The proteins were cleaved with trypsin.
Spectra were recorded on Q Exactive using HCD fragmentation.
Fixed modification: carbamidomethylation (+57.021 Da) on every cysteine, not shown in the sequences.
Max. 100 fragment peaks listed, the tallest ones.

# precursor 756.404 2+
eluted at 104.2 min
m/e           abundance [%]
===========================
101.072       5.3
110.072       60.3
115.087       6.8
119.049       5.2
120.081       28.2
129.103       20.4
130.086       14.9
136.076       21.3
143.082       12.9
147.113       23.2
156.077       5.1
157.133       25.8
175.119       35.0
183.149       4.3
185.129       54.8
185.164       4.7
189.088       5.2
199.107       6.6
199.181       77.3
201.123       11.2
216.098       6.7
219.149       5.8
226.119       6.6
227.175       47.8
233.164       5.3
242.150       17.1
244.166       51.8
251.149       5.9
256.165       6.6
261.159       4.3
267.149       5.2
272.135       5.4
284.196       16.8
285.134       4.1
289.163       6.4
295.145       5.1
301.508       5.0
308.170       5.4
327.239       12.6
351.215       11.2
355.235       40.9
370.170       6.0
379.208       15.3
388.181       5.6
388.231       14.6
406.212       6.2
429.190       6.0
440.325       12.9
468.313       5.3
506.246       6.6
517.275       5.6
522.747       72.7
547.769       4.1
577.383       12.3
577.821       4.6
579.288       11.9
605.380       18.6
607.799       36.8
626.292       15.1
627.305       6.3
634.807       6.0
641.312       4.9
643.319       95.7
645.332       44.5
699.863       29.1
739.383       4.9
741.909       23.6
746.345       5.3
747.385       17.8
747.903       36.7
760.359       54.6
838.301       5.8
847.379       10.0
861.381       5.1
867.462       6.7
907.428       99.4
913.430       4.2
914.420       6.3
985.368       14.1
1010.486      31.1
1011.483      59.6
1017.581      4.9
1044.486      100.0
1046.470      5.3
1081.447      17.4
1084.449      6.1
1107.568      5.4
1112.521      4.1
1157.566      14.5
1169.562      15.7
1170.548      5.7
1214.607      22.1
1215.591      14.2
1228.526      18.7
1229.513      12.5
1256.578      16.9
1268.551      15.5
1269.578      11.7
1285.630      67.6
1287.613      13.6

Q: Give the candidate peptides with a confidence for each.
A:
1. IIAGLHFDQEVNR (prob. 99%)

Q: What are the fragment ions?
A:
y(8): 1044.486
y(7): 907.428
y(11)(2+): 643.319
a(2): 199.181
y(8)(2+): 522.747
y(11): 1285.630
immonium H: 110.072
internal IA: 185.129
y(6): 760.359
b(2): 227.175
y(5): 645.332
b(4): 355.235
y(10)(2+): 607.799
y(1): 175.119
y(12)(2+): 699.863
immonium F: 120.081
internal IA-CO: 157.133
y(10): 1214.607
b(6): 605.380
internal IAG: 242.150
internal AGLH: 379.208
y(3): 388.231
y(9): 1157.566
a(5): 440.325
a(4): 327.239
a(6): 577.383
y(9)(2+): 579.288
y(2): 289.163
y(11)-NH3(2+): 634.807
internal LH: 251.149
y(4): 517.275
internal GLH: 308.170
y(2)-NH3: 272.135
b(5): 468.313
immonium Q: 101.072
internal HF: 285.134

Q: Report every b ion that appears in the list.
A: b2, b4, b5 and b6.

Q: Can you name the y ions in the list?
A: y1, y2, y3, y4, y5, y6, y7, y8, y9, y10, y11 and y12.